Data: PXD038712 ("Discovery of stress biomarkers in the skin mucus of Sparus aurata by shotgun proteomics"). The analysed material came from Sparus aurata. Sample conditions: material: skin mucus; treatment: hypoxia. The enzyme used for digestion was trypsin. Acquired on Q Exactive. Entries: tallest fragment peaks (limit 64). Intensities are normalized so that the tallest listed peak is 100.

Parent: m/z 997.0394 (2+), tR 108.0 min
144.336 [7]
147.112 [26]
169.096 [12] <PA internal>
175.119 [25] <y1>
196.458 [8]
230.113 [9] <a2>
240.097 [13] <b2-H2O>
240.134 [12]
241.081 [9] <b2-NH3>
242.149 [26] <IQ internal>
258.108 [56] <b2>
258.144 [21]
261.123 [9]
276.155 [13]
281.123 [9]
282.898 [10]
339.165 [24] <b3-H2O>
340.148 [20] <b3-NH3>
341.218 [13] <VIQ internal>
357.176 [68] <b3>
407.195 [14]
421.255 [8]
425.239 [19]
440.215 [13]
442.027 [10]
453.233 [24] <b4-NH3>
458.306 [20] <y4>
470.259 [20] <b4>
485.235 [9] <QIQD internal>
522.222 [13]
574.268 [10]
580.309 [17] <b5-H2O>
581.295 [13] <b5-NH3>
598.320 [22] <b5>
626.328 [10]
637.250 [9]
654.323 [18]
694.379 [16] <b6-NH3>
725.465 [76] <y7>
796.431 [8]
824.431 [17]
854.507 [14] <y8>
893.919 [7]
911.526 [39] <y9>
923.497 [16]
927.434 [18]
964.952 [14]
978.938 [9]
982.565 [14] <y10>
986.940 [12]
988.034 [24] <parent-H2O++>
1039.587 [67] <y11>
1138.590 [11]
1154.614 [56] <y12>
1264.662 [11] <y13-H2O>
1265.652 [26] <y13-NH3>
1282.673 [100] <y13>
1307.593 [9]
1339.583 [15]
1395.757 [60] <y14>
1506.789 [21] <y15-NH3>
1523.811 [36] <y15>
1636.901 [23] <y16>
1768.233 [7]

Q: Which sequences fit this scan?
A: QEVIQIQDGAGEPAVALVR (firm)

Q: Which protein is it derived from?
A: Alpha-mannosidase 2C1 (man2c1, A0A671UPM0), residues 633 to 651.

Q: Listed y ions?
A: y1, y4, y7, y8, y9, y10, y11, y12, y13, y14, y15 and y16.

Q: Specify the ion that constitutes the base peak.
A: m/z 1282.673 corresponds to y13, i.e. the last 13 residues (QDGAGEPAVALVR), charge 1+.